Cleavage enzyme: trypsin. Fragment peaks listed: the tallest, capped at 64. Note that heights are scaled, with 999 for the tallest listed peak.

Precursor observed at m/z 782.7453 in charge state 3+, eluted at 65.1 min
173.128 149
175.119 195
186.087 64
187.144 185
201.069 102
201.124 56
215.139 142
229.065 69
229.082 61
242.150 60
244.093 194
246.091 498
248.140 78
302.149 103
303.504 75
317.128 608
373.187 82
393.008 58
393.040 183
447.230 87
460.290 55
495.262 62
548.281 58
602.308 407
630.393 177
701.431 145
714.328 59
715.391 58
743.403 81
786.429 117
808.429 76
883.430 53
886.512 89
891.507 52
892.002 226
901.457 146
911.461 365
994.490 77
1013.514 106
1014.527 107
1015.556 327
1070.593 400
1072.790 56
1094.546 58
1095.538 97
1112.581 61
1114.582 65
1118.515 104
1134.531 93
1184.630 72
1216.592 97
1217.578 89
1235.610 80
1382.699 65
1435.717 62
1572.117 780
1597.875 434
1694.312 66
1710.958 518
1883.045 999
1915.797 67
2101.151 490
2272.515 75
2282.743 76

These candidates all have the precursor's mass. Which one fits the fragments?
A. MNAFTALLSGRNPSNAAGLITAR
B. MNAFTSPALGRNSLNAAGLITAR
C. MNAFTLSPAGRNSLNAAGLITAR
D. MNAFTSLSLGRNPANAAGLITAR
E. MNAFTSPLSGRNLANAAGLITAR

The answer is A.

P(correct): 0.90
Annotation: 1883.045: y_19, 317.128: b_3, 1710.958: y_17, 246.091: b_2, 2101.151: y_21, 1597.875: y_16, 1070.593: y_11, 1015.556: y_20²⁺, 175.119: y_1, 187.144: int IT-CO, 630.393: y_6, 173.128: int LS-CO, 701.431: y_7, 215.139: int IT, 886.512: y_9, 1184.630: y_12, 229.065: b_2-NH3, 186.087: int NA, 242.150: int AGL, 201.124: int LS, 460.290: y_4, 891.507: y_18²⁺
Likely also present: DSFSDLDALPC[+57.0215]GLR, 2+, precursor 783.37. Ions: 602.308: y_5, 715.391: y_6, 786.429: y_7, 901.457: y_8, 1216.592: y_11